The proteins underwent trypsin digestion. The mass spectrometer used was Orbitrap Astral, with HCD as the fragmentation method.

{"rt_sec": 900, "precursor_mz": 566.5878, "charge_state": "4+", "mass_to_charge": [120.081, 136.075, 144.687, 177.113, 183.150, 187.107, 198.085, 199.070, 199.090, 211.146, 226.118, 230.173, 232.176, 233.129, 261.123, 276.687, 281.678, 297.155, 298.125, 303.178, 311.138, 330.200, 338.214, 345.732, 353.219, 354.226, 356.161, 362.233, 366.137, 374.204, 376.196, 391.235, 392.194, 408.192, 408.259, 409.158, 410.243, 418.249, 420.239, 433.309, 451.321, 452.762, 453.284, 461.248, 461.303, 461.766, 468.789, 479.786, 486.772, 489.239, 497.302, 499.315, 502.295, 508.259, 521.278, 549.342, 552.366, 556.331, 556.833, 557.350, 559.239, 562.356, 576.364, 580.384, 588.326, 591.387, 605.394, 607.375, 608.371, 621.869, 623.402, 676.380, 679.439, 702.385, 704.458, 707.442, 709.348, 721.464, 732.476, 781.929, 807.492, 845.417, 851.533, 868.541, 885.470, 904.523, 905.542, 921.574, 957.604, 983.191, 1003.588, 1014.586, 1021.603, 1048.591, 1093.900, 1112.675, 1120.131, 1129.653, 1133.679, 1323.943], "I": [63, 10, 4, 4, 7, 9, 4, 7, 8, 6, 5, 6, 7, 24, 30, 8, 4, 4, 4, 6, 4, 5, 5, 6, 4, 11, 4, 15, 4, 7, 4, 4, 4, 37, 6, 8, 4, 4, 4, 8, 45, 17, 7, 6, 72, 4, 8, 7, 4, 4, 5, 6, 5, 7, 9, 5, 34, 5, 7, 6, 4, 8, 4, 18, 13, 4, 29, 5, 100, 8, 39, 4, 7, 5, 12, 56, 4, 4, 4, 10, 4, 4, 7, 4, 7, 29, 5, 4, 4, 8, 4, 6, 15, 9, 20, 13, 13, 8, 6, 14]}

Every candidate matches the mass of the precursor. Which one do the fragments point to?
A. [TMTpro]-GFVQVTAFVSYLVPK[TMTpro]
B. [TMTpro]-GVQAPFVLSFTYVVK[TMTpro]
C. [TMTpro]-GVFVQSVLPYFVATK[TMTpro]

Option C, [TMTpro]-GVFVQSVLPYFVATK[TMTpro]. Matching b and y ions: 3 for A, 5 for B and 11 for C.

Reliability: 99%
Labelled peaks:
120.081 imm F
136.075 imm Y
187.107 SV internal
233.129 PY-CO internal
261.123 PY internal
276.687 y2^2+
311.138 YF internal
362.233 b1
374.204 LPY internal
408.192 PYF internal
433.309 a2
451.321 y1
461.303 b2
521.278 LPYF internal
552.366 y2
556.331 y7-H2O^2+
580.384 a3
605.394 y3-H2O
608.371 b3
621.869 y8^2+
623.402 y3
704.458 y4-H2O
707.442 b4
851.533 y5-H2O
904.523 b6-H2O
1003.588 b7-H2O
1014.586 y6-H2O
1021.603 b7
1129.653 y7